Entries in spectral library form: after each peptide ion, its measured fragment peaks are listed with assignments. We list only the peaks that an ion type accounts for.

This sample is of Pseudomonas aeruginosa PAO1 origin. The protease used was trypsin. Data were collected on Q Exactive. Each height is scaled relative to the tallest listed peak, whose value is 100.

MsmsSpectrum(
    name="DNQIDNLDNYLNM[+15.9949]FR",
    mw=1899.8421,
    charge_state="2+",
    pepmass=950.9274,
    mz_values=np.array([175.12, 230.08, 322.19, 341.11, 358.14, 583.26, 859.41, 909.45, 973.45, 1024.48, 1088.48, 1430.63]),
    intensity_values=np.array([67, 64, 19, 23, 100, 30, 27, 62, 30, 66, 95, 89]),
    ion=["y1", "b2", "y2", "b3-NH3", "b3", "y4", "y6", "y7-CH4SO", "y7", "y8-CH4SO", "y8", "y11"]
)
P(correct): 0.99